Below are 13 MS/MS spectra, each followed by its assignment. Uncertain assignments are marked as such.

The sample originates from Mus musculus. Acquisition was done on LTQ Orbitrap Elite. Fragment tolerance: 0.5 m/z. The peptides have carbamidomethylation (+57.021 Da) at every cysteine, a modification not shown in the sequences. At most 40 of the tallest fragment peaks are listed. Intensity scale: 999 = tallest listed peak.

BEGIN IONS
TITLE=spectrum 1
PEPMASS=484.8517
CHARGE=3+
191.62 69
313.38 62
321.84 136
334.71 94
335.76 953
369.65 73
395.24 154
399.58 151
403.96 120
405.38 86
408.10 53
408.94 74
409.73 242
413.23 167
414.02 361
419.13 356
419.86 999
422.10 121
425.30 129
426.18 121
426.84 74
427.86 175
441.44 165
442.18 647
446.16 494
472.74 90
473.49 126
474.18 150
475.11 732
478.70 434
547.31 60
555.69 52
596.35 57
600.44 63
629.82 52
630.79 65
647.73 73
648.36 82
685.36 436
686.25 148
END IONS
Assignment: not identified

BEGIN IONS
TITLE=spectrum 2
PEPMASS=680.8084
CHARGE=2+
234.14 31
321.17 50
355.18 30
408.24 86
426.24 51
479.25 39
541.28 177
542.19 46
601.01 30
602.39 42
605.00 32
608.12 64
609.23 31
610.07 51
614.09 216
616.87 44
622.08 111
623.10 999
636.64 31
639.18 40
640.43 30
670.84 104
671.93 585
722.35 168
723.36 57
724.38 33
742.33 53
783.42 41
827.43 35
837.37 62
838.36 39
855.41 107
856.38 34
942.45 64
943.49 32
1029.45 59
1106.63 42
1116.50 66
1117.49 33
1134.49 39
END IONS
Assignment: RTVS[+79.9663]DNSLSSSK
Reliability: 75%
Competing matches: RT[+79.9663]VSDNSLSSSK (25%)
Positional isomers that this scan does not fully resolve.
Peak labels, taking the likeliest candidate:
234.14,y2
321.17,y3
408.24,y4
426.24,b4-H3PO4
541.28,b5-H3PO4
542.19,b5-H3PO4 13C
622.08,b5-NH3
639.18,b5
671.93,parent-H2O++
722.35,y7
723.36,y7 13C
742.33,b7-H3PO4
837.37,y8
838.36,y8 13C
855.41,b8-H3PO4
856.38,b8-H3PO4 13C
942.45,b9-H3PO4
943.49,b9-H3PO4 13C
1029.45,b10-H3PO4
1106.63,y11-H3PO4
1116.50,b11-H3PO4
1117.49,b11-H3PO4 13C

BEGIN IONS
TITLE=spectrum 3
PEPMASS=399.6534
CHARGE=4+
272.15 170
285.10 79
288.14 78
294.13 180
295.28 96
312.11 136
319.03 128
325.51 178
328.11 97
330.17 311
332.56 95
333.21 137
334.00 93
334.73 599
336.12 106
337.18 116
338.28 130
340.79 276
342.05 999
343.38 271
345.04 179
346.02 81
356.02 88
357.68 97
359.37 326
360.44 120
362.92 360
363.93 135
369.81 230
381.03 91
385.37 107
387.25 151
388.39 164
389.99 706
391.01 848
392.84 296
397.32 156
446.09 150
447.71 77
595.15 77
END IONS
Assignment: RHSHS[+79.9663]HS[+79.9663]PM[+15.9949]STR
Reliability: 45%
Competing matches: RHS[+79.9663]HSHS[+79.9663]PM[+15.9949]STR (15%); RHSHSHS[+79.9663]PM[+15.9949]ST[+79.9663]R (15%); RHS[+79.9663]HS[+79.9663]HSPM[+15.9949]STR (10%)
Positional isomers that this scan does not fully resolve.
Peak labels, taking the likeliest candidate:
294.13,b2 or b5-H3PO4++
343.38,b5++

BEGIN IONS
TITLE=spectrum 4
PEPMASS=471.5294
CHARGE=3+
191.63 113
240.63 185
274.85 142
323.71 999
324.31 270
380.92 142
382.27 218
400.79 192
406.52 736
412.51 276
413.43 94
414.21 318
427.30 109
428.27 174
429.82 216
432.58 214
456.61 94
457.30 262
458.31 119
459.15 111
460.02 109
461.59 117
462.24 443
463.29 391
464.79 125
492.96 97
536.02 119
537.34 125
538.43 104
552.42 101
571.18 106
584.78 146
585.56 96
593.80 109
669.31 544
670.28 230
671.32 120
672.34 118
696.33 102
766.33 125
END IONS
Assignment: RRS[+79.9663]PS[+79.9663]PDFYK
Reliability: 99%
Calculated mass: 1411.5687 Da; Bonds covered: 3 of 9
Peak labels:
191.63,b3-H3PO4++
240.63,b3++ or b4-H3PO4++
323.71,b5-H3PO4++
382.27,b3-H3PO4
429.82,b7-H3PO4++
457.30,y3
462.24,b3-H2O
552.42,b8++
584.78,b9-H3PO4++
669.31,y5
670.28,y5 13C

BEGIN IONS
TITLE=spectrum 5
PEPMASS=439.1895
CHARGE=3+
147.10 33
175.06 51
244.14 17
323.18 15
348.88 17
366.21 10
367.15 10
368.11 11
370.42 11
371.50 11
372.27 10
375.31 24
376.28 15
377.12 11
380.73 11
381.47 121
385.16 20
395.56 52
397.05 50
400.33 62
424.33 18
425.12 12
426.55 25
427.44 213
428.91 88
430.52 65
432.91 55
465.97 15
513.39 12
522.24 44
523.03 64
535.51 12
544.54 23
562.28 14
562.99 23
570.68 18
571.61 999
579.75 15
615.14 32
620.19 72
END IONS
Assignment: none found

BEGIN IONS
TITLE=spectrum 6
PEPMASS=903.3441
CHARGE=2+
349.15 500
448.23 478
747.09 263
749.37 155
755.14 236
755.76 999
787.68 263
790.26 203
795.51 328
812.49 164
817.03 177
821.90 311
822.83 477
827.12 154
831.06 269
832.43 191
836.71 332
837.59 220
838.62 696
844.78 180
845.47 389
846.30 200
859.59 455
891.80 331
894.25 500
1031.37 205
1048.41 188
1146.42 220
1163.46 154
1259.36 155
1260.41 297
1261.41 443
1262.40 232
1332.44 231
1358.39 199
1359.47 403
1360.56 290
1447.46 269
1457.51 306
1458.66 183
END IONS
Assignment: VVCDADDS[+79.9663]DSDVVSDK
Reliability: 70%
Competing matches: VVCDADDSDS[+79.9663]DVVSDK (30%)
Positional isomers that this scan does not fully resolve.
Peak labels, taking the likeliest candidate:
349.15,y3
448.23,y4
749.37,y7
755.76,y14-H3PO4++
844.78,y15-H2O++
894.25,parent-H2O++
1031.37,y9
1048.41,y10-H3PO4
1146.42,y10
1163.46,y11-H3PO4
1259.36,b11
1260.41,b12-H3PO4
1261.41,y11
1262.40,y11 13C
1332.44,y12
1358.39,b12
1359.47,b13-H3PO4
1360.56,b13-H3PO4 13C
1447.46,y13
1457.51,b13
1458.66,b13 13C

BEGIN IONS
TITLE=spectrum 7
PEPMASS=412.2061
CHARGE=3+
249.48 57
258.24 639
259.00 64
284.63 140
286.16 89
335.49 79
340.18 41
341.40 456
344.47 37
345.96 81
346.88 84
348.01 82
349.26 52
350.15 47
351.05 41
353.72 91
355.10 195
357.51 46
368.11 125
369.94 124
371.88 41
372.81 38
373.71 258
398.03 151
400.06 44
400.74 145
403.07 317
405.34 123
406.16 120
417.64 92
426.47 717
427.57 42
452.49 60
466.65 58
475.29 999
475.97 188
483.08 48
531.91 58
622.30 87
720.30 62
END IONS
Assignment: DGLPRT[+79.9663]PSRR
Reliability: 90%
Competing matches: DGLPRTPS[+79.9663]RR (5%)
Positional isomers that this scan does not fully resolve.
Calculated mass: 1233.5979 Da; Bonds covered: 3 of 9
Peak labels, taking the likeliest candidate:
258.24,a3
286.16,b3
341.40,y9-H3PO4+++
355.10,y8+++ or a4
426.47,y7-H3PO4++ or y6++
475.29,y7++
483.08,y8-H3PO4++
531.91,y8++
622.30,b6-H3PO4
720.30,b6

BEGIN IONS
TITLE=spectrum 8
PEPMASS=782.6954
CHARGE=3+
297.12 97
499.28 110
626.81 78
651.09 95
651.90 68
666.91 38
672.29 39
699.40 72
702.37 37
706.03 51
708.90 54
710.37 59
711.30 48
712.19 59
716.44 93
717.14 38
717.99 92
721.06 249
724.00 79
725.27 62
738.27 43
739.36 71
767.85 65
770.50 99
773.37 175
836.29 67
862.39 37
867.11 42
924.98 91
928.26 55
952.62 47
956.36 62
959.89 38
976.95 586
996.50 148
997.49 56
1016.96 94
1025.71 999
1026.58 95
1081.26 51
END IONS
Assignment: PAQPPNAGESPHS[+79.9663]PGVEDAPIAK
Reliability: 80%
Competing matches: PAQPPNAGES[+79.9663]PHSPGVEDAPIAK (15%)
Positional isomers that this scan does not fully resolve.
Peak labels, taking the likeliest candidate:
297.12,b3
499.28,y5
626.81,b13-H3PO4++
651.09,y12++
699.40,y13++
717.99,y22-H3PO4+++
725.27,y7-H2O
862.39,b9
867.11,b17++
976.95,y19++
996.50,y10
997.49,y10 13C
1016.96,y20-NH3++ or y20-H2O++
1025.71,y20++

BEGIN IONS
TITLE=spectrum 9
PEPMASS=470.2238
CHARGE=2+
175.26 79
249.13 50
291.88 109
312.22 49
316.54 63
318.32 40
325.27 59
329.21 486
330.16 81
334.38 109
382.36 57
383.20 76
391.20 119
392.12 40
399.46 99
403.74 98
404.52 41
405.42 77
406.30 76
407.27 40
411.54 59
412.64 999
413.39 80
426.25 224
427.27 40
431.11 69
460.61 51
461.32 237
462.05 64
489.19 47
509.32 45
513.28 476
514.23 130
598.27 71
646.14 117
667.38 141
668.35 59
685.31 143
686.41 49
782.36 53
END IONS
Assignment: SRSLS[+79.9663]PGR
Reliability: 80%
Competing matches: S[+79.9663]RSLSPGR (10%)
Positional isomers that this scan does not fully resolve.
Peak labels, taking the likeliest candidate:
175.26,y1
312.22,y3-NH3
329.21,y3
334.38,b7-H3PO4++
426.25,b4-H2O
461.32,parent-H2O++
513.28,b5-H3PO4
514.23,b5-H3PO4 13C
598.27,y6-H3PO4
667.38,b7-H3PO4
668.35,b7-H3PO4 13C

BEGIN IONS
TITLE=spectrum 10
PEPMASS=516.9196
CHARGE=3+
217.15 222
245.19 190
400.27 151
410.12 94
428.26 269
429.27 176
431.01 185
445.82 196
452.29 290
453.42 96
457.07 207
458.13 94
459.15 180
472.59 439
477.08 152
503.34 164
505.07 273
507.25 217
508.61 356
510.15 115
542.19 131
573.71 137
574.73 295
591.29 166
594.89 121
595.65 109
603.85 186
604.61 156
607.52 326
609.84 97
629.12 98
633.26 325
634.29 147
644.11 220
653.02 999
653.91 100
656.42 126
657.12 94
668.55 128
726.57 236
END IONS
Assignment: PFSAPKPQTS[+79.9663]PSPK
Reliability: 70%
Competing matches: PFSAPKPQTSPS[+79.9663]PK (15%); PFSAPKPQT[+79.9663]SPSPK (5%)
Positional isomers that this scan does not fully resolve.
Peak labels, taking the likeliest candidate:
217.15,a2
245.19,b2
428.26,y4
573.71,y10++
653.02,y12++ or b13-H3PO4++
726.57,y13++

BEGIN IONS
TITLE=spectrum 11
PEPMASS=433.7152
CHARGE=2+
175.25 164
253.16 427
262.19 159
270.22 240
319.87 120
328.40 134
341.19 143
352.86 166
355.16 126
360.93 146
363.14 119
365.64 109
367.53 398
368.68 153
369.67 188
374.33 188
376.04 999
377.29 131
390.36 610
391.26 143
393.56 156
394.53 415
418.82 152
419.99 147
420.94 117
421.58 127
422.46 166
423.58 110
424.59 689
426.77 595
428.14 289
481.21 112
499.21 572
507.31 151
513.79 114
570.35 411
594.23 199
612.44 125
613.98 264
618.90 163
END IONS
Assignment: RLTGPS[+79.9663]R
Reliability: 80%
Competing matches: RLT[+79.9663]GPSR (15%)
Positional isomers that this scan does not fully resolve.
Peak labels, taking the likeliest candidate:
175.25,y1
253.16,b2-NH3
270.22,b2
341.19,y3-H3PO4
424.59,parent-H2O++
428.14,b4
499.21,y5-H3PO4
507.31,b5-H2O
594.23,b6-H3PO4
612.44,y6-H3PO4

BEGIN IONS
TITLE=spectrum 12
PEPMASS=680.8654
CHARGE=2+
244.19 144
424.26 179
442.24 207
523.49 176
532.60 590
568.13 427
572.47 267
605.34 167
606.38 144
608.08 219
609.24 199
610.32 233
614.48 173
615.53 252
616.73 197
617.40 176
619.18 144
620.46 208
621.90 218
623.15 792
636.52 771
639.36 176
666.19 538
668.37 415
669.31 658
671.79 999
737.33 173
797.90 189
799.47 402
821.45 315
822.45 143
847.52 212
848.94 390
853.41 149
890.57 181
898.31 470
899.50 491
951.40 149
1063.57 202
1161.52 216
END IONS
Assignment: KAPLTLAGS[+79.9663]PTPK
Reliability: 55%
Competing matches: KAPLTLAGSPT[+79.9663]PK (40%)
Positional isomers that this scan does not fully resolve.
Peak labels, taking the likeliest candidate:
244.19,y2
424.26,y4-H2O
442.24,y4
532.60,y10++ or y11-H3PO4++
568.13,y6-H3PO4 or y12-H3PO4++
572.47,y11-H2O++
639.36,y7-H3PO4
666.19,y6
671.79,parent-H2O++
737.33,y7
821.45,b9-H3PO4
822.45,b9-H3PO4 13C
853.41,y9-H3PO4
951.40,y9
1063.57,y11-H3PO4
1161.52,y11

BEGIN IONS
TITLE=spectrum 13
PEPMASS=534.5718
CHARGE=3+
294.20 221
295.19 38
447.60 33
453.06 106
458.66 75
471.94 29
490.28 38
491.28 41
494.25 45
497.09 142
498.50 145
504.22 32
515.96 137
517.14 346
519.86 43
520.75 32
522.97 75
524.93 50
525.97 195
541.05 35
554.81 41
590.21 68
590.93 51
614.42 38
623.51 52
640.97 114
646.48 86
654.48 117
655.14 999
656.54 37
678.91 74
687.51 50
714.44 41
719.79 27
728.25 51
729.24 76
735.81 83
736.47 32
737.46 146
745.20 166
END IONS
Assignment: LY[+79.9663]IHEQADEFTR
Reliability: 50%
Competing matches: LYIHEQADEFT[+79.9663]R (40%)
Positional isomers that this scan does not fully resolve.
Peak labels, taking the likeliest candidate:
497.09,y11+++
498.50,y8++
517.14,b8-H2O++ or b8-NH3++
525.97,b8++
623.51,y10++
655.14,b10-H2O++ or b10-NH3++
714.44,b11++
735.81,y11-H2O++
745.20,y11++